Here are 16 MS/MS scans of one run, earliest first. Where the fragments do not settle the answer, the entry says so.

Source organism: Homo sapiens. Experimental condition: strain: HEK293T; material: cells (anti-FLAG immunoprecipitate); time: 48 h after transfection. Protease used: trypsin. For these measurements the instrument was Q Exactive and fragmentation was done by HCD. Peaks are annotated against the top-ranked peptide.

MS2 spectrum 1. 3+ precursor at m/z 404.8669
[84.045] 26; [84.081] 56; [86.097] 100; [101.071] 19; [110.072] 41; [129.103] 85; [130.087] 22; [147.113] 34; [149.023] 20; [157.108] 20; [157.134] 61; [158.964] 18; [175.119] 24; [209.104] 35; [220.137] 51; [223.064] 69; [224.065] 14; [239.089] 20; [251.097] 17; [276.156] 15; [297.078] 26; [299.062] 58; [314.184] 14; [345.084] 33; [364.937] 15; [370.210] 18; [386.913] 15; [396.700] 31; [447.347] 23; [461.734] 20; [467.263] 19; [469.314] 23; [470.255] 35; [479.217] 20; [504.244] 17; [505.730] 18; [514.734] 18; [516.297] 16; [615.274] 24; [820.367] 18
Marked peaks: 147.113 -> y1; 276.156 -> y2; 820.367 -> y7; 479.217 -> y8++; 514.734 -> y9++; 129.103 -> y1-H2O; 130.087 -> y1-NH3; 505.730 -> y9-H2O++; 157.134 -> a2; 84.045 -> imm E-H2O; 84.081 -> imm K-NH3; 86.097 -> imm L/I; 101.071 -> imm Q; 110.072 -> imm H
Proposed peptide: ALAHTQEGEEK
ID confidence: highly likely
Also possible: none
Elemental formula: C50H81N15O20; Neutral mass: 1211.579 Da; Order not shown by the fragments: A1-L2, T5-E9

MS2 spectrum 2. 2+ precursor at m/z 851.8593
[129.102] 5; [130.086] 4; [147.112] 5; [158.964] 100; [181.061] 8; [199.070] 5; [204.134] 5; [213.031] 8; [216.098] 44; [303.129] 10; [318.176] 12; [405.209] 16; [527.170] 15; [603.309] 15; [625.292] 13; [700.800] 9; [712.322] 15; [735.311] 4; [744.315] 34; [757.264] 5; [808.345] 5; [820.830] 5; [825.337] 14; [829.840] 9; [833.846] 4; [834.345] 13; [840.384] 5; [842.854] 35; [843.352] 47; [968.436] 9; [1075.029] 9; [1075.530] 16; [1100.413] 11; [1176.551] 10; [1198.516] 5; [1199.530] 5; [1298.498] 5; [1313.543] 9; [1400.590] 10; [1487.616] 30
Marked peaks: 147.112 -> y1; 204.134 -> y2; 318.176 -> y4; 405.209 -> y5; 603.309 -> y7; 1176.551 -> y12; 1313.543 -> y13; 1400.590 -> y14; 700.800 -> y14++; 1487.616 -> y15; 744.315 -> y15++; 808.345 -> y16++; 216.098 -> b2; 303.129 -> b3; 527.170 -> b5; 757.264 -> b7; 1100.413 -> b10; 1298.498 -> b12; 129.102 -> y1-H2O; 130.086 -> y1-NH3; 735.311 -> y15-H2O++; 199.070 -> b2-NH3; 842.854 -> precursor-H2O++; 843.352 -> precursor-NH3++
Proposed peptide: SQSSDTEQQSPTSGGGK with a sodium ion in place of a proton (+21.982 Da); the site is not settled
ID confidence: highly likely
Also possible: none
Neutral mass: 1701.704 Da

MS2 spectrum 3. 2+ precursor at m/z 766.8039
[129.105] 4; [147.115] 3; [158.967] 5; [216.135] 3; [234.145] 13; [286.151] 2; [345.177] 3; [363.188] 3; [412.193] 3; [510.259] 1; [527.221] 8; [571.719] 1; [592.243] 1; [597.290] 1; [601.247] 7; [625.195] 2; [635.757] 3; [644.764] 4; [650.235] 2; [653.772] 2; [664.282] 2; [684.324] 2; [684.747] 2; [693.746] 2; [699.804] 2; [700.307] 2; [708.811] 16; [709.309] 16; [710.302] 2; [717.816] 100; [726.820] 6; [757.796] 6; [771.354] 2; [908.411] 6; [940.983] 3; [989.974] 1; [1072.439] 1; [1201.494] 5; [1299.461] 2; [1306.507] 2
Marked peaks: 147.115 -> y1; 234.145 -> y2; 363.188 -> y3; 510.259 -> y4; 597.290 -> y5; 684.324 -> y6; 771.354 -> y7; 908.411 -> y8; 286.151 -> b2; 625.195 -> b5; 1299.461 -> b11; 650.235 -> b11++; 693.746 -> b12++; 216.135 -> y2-H2O; 345.177 -> y3-H2O; 412.193 -> b4-H3PO4; 527.221 -> b5-H3PO4; 664.282 -> b6-H3PO4; 1072.439 -> b10-H3PO4; 1201.494 -> b11-H3PO4; 601.247 -> b11-H3PO4++; 644.764 -> b12-H3PO4++; 684.747 -> b12-H2O++; 717.816 -> precursor-H3PO4++; 757.796 -> precursor-H2O++
Proposed peptide: REGS(+79.97)DHSSSFESK
ID confidence: almost certain
Also possible: none
Elemental formula: C58H90N19O28P; Neutral mass: 1531.593 Da; Order not shown by the fragments: R1-E2, G3-D5

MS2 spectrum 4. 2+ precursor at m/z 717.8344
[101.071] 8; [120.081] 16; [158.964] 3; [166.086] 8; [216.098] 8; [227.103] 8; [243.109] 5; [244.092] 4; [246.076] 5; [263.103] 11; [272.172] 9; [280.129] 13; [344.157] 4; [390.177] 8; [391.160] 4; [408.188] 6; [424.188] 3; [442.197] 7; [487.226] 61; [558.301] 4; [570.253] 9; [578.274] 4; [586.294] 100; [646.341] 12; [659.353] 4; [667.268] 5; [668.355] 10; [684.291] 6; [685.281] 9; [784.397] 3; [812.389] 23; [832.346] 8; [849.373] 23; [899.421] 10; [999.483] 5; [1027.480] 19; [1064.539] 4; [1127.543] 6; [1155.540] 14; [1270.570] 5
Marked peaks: 166.086 -> y1; 280.129 -> y2; 408.188 -> y3; 849.373 -> y7; 487.226 -> b4; 586.294 -> b5; 812.389 -> b7; 899.421 -> b8; 1027.480 -> b9; 1155.540 -> b10; 578.274 -> b10++; 263.103 -> y2-NH3; 390.177 -> y3-H2O; 391.160 -> y3-NH3; 832.346 -> y7-NH3; 558.301 -> a5; 784.397 -> a7; 999.483 -> a9; 1127.543 -> a10; 216.098 -> int NT; 227.103 -> int PE; 243.109 -> int QN; 344.157 -> int SQQ; 442.197 -> int PESQ; 570.253 -> int PESQQ; 684.291 -> int PESQQN; 101.071 -> imm Q; 120.081 -> imm F
Proposed peptide: RNTDVPESQQNF
ID confidence: almost certain
Also possible: none
Elemental formula: C59H91N19O23; Neutral mass: 1433.654 Da; Order not shown by the fragments: R1-D4, P6-E7

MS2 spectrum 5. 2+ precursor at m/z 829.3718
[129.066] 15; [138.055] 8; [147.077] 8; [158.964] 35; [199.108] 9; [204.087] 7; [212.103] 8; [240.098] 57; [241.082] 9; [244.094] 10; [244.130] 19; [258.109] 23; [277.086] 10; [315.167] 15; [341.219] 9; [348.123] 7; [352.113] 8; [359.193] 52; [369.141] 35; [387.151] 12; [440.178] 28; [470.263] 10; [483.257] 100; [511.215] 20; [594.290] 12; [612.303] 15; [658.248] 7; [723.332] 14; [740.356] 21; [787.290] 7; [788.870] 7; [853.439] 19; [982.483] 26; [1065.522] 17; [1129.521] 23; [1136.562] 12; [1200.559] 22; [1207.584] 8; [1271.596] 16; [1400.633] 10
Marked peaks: 244.130 -> y2; 315.167 -> y3; 483.257 -> y5; 612.303 -> y6; 740.356 -> y7; 853.439 -> y8; 982.483 -> y9; 1129.521 -> y10; 1200.559 -> y11; 1271.596 -> y12; 1400.633 -> y13; 258.109 -> b2; 387.151 -> b3; 594.290 -> y6-H2O; 723.332 -> y7-NH3; 1065.522 -> y10-CH4SO; 1136.562 -> y11-CH4SO; 240.098 -> b2-H2O; 241.082 -> b2-NH3; 369.141 -> b3-H2O; 440.178 -> b4-H2O; 511.215 -> b5-H2O; 658.248 -> b6-H2O; 787.290 -> b7-H2O; 277.086 -> int M(+15.99)E; 348.123 -> int AM(+15.99)E
Proposed peptide: EQEAAM(+15.99)EIQEPAAN(-17.03)K
ID confidence: more likely than not
Also possible: none
Neutral mass: 1656.729 Da

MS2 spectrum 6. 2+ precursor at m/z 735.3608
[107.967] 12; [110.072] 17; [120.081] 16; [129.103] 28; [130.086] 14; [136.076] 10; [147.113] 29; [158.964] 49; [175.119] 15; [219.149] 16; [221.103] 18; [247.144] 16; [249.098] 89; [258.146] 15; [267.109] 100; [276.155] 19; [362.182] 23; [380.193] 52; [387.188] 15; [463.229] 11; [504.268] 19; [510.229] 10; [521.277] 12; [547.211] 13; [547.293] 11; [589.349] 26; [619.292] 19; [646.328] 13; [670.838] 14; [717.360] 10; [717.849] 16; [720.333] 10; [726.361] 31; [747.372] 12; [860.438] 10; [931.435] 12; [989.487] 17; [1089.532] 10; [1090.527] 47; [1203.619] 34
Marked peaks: 147.113 -> y1; 276.155 -> y2; 504.268 -> y4; 619.292 -> y5; 860.438 -> y7; 989.487 -> y8; 1090.527 -> y9; 1203.619 -> y10; 670.838 -> y11++; 267.109 -> b2; 380.193 -> b3; 129.103 -> y1-H2O; 130.086 -> y1-NH3; 258.146 -> y2-H2O; 387.188 -> y3-H2O; 249.098 -> b2-H2O; 362.182 -> b3-H2O; 463.229 -> b4-H2O; 720.333 -> b6-H2O; 726.361 -> precursor-H2O++; 110.072 -> imm H
Proposed peptide: EHLTEQIN(+0.98)VEEK
ID confidence: almost certain
Also possible: none
Elemental formula: C62H100N16O25; Neutral mass: 1468.707 Da; Order not shown by the fragments: Q6-I7, V9-E10

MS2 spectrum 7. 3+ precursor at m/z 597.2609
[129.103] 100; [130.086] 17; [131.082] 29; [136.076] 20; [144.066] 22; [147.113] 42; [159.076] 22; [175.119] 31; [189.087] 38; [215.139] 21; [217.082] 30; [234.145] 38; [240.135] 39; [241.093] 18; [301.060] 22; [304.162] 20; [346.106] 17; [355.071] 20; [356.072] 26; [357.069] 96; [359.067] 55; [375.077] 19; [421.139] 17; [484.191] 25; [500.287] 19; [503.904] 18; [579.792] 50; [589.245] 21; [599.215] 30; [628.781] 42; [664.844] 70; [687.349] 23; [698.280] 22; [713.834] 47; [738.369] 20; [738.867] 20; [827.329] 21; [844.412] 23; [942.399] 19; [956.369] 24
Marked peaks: 175.119 -> y1; 304.162 -> y2; 942.399 -> y7; 628.781 -> y10++; 713.834 -> y12++; 217.082 -> b2; 421.139 -> b4; 500.287 -> y4-H3PO4; 844.412 -> y7-H3PO4; 579.792 -> y10-H3PO4++; 664.844 -> y12-H3PO4++; 738.369 -> y13-H3PO4++; 346.106 -> b3-H2O; 189.087 -> a2; 738.867 -> y13-H3PO4++ M+1
Proposed peptide: DTM(+15.99)GIADKTENT(+79.97)LER
ID confidence: highly likely
Also possible: none
Elemental formula: C68H117N20O32PS; Neutral mass: 1788.761 Da; Order not shown by the fragments: D1-T2, A6-K8, T9-L13

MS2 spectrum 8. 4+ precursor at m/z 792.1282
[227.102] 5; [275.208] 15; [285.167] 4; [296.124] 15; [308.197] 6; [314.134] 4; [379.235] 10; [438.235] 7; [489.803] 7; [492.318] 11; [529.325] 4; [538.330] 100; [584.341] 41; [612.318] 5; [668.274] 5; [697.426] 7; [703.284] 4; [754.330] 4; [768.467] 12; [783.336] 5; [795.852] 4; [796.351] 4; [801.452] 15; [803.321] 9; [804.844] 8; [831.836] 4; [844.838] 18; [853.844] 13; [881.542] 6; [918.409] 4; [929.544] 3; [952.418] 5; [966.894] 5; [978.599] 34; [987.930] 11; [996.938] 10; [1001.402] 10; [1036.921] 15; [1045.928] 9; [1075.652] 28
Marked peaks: 275.208 -> y2; 584.341 -> y5; 697.426 -> y6; 768.467 -> y7; 881.542 -> y8; 978.599 -> y9; 489.803 -> y9++; 1075.652 -> y10; 538.330 -> y10++; 285.167 -> b2; 703.284 -> b12++; 803.321 -> b14++; 853.844 -> b15++; 966.894 -> b17++; 1045.928 -> b19++; 529.325 -> y10-H2O++; 754.330 -> b14-H3PO4++; 844.838 -> b15-H2O++; 1001.402 -> b18-H2O++; 996.938 -> b19-H3PO4++; 1036.921 -> b19-H2O++; 227.102 -> int PE; 296.124 -> int PES-H2O; 308.197 -> int PPI; 314.134 -> int PES; 379.235 -> int APPI; 438.235 -> int PPDK; 492.318 -> int PPIAL
Proposed peptide: RQHSAC(+45.99)ASTS(+79.97)HIAETPESAPPIALPPDKK
ID confidence: less likely
Also possible: RQHS(+79.97)AC(+45.99)ASTSHIAETPESAPPIALPPDKK [less likely]; RQHSAC(+45.99)AS(+79.97)TSHIAETPESAPPIALPPDKK [less likely]
Neutral mass: 3164.484 Da

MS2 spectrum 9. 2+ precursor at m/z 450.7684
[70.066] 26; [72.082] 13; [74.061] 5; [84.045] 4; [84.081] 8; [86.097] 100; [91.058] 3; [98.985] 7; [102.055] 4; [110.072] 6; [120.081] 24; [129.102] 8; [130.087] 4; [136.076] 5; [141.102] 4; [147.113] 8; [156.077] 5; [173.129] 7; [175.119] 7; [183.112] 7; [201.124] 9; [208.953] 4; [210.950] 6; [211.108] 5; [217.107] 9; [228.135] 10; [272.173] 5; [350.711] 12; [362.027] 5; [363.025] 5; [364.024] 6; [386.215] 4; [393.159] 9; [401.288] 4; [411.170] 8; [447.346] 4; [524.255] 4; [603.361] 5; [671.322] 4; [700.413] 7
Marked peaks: 175.119 -> y1; 401.288 -> y3; 603.361 -> y4; 700.413 -> y5; 350.711 -> y5++; 201.124 -> b2; 183.112 -> b2-H2O; 173.129 -> a2; 70.066 -> imm P; 86.097 -> imm L/I
Proposed peptide: ISPW(+15.99)LLR
ID confidence: about even
Also possible: none
Neutral mass: 899.522 Da

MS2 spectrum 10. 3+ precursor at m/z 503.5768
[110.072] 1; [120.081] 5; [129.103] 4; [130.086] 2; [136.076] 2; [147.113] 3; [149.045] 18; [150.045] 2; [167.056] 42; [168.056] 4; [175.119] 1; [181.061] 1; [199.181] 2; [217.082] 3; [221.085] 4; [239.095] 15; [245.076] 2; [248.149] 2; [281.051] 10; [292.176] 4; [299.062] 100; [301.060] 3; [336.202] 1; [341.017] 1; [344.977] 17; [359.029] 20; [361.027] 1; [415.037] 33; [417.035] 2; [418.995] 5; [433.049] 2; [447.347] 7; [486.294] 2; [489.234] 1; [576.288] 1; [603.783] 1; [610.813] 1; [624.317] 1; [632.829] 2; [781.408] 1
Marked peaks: none made
Proposed peptide: unassigned
Neutral mass: 1507.709 Da

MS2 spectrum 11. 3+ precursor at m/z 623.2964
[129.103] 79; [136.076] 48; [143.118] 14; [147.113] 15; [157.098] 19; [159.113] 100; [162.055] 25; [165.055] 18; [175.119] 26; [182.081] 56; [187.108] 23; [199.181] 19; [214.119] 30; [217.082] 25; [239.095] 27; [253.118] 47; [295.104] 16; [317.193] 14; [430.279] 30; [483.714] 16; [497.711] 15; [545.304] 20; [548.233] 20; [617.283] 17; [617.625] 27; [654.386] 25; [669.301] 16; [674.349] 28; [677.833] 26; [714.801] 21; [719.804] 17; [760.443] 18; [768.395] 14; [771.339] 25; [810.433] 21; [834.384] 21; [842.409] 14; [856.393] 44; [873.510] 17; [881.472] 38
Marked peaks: 175.119 -> y1; 317.193 -> y3; 430.279 -> y4; 545.304 -> y5; 674.349 -> y6; 714.801 -> y13++; 771.339 -> y14++; 856.393 -> y16++; 157.098 -> b2; 214.119 -> b3; 129.103 -> a2; 617.625 -> precursor-NH3+++
Proposed peptide: GVGIISEGNETVEDIAAR and a calcium ion in place of two protons (+37.947 Da), position not fixed by the fragments
ID confidence: highly likely
Also possible: none
Neutral mass: 1866.867 Da

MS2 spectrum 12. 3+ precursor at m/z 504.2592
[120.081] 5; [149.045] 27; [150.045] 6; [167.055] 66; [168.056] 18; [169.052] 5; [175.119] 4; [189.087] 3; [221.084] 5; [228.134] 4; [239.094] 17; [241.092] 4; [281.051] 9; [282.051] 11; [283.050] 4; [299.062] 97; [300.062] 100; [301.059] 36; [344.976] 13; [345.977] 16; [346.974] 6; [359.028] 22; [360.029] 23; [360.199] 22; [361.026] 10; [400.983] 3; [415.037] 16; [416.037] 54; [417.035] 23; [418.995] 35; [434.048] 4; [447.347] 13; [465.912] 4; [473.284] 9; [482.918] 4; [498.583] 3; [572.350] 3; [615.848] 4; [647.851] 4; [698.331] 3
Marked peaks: none made
Proposed peptide: no reliable match
Neutral mass: 1509.756 Da

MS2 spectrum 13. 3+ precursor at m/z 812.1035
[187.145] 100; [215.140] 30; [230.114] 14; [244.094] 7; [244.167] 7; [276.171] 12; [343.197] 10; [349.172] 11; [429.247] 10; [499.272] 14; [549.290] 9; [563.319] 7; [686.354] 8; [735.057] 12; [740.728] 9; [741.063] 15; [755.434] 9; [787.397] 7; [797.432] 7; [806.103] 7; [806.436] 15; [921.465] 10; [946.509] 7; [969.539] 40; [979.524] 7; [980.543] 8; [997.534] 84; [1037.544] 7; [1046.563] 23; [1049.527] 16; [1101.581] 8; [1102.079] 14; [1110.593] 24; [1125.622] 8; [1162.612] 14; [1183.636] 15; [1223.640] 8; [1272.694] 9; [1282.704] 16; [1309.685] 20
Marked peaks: 349.172 -> y3; 549.290 -> y5; 686.354 -> y6; 787.397 -> y7; 997.534 -> y9; 499.272 -> y9++; 1125.622 -> y10; 563.319 -> y10++; 1272.694 -> y11; 1046.563 -> y18++; 1110.593 -> y19++; 740.728 -> y19+++; 215.140 -> b2; 343.197 -> b3; 921.465 -> b8; 1049.527 -> b9; 1162.612 -> b10; 1309.685 -> b11; 979.524 -> y9-H2O; 969.539 -> y17-NH3++; 1037.544 -> y18-H2O++; 1101.581 -> y19-H2O++; 1102.079 -> y19-NH3++; 187.145 -> a2; 806.103 -> precursor-H2O+++; 806.436 -> precursor-NH3+++; 230.114 -> int QT; 276.171 -> int FK; 741.063 -> y19+++ M+1
Proposed peptide: TLQDQTLVQIFKPLTHSLSDK and a sodium ion in place of a proton (+21.982 Da), position not fixed by the fragments
ID confidence: highly likely
Also possible: none
Neutral mass: 2433.289 Da

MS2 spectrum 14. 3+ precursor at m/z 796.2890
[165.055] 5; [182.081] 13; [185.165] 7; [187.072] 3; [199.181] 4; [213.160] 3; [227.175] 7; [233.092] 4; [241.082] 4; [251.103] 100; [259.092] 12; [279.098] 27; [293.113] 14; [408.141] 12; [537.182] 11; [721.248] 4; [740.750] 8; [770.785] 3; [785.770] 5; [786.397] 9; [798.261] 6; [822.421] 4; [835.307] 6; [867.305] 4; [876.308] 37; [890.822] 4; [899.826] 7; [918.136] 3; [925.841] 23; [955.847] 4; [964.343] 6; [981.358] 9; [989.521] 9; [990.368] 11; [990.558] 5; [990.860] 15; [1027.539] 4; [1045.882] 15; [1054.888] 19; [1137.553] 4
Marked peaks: 182.081 -> y1; 279.098 -> b2; 408.141 -> b3; 537.182 -> b4; 293.113 -> y2-H2O; 251.103 -> a2
Proposed peptide: DYEEVGVDSVEGEGEEEGEEY with a calcium ion in place of two protons (+37.947 Da) (unlocalised)
ID confidence: about even
Also possible: none
Neutral mass: 2385.845 Da

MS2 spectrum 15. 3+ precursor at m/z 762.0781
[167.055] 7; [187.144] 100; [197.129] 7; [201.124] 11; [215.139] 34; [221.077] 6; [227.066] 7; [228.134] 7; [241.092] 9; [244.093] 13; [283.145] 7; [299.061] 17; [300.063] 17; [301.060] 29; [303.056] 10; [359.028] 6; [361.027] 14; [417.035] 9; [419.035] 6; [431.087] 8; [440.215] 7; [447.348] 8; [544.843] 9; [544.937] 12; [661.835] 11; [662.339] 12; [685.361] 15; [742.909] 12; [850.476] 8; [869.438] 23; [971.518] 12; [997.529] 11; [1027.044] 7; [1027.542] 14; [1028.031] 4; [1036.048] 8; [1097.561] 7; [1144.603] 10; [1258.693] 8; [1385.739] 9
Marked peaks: 221.077 -> y2; 869.438 -> y8; 997.529 -> y9; 1144.603 -> y10; 1385.739 -> y12; 742.909 -> y13++; 971.518 -> y17++; 215.139 -> b2; 1027.542 -> b9; 1027.044 -> y18-NH3++; 197.129 -> b2-H2O; 440.215 -> b4-H2O; 187.144 -> a2; 201.124 -> int SL; 228.134 -> int VQ; 244.093 -> int QD
Proposed peptide: TLQDQTLVQIFKPLTHSLSD
ID confidence: highly likely
Also possible: none
Elemental formula: C102H166N26O33; Neutral mass: 2283.212 Da; Order not shown by the fragments: T1-L2, D4-L7, P13-L18, S19-D20

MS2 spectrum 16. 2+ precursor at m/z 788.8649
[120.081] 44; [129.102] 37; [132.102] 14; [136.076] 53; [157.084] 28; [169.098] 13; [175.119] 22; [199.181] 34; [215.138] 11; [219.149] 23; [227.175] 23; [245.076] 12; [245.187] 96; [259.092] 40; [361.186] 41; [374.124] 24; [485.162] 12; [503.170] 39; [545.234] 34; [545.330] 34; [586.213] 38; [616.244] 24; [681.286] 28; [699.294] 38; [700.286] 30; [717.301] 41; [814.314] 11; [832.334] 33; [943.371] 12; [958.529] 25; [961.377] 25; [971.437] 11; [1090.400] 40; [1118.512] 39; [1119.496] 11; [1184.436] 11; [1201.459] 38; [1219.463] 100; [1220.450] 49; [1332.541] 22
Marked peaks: 132.102 -> y1; 245.187 -> y2; 503.170 -> b5; 717.301 -> b7; 832.334 -> b8; 961.377 -> b9; 1090.400 -> b10; 1219.463 -> b11; 1332.541 -> b12; 227.175 -> y2-H2O; 485.162 -> b5-H2O; 586.213 -> b6-H2O; 699.294 -> b7-H2O; 700.286 -> b7-NH3; 814.314 -> b8-H2O; 943.371 -> b9-H2O; 1201.459 -> b11-H2O; 215.138 -> int TI; 245.076 -> int DE; 259.092 -> int EE
Proposed peptide: ESGNDTIDEEELIL
ID confidence: almost certain
Also possible: none
Elemental formula: C65H105N15O30; Neutral mass: 1575.715 Da; Order not shown by the fragments: E1-D5, T6-I7